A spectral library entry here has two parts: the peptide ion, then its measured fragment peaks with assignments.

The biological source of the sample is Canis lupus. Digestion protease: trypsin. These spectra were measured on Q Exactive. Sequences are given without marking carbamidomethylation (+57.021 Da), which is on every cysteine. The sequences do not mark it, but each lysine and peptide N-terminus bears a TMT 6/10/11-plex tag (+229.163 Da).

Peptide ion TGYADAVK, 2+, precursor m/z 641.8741
```
• 101.071 (11)
• 110.071 (100)
• 136.076 (7) "Imm-Y"
• 167.093 (13)
• 173.150 (11)
• 175.119 (18)
• 230.170 (59) "cleaved tag"
• 298.179 (9)
• 303.223 (7) "a1"
• 320.690 (7)
• 322.187 (29)
• 326.690 (11)
• 331.218 (12) "b1"
• 340.688 (9)
• 376.275 (25) "y1"
• 388.238 (7) "b2"
• 404.716 (8)
• 415.250 (8)
• 426.224 (7)
• 426.725 (8)
• 439.229 (8)
• 455.281 (14)
• 456.261 (11)
• 486.287 (18)
• 523.306 (7) "a3"
• 546.380 (26) "y3"
• 551.303 (8) "b3"
• 586.322 (7)
• 623.347 (8)
• 632.868 (7) "p-H2O²⁺"
• 714.380 (17)
• 732.446 (6) "y5"
• 737.366 (28) "b5"
• 808.405 (11) "b6"
• 907.474 (8) "b7"
• 952.529 (7) "y7"
• 1096.615 (6)
• 1125.624 (10)
• 1126.616 (14)
• 1127.625 (27)
```
Match confidence: 0.99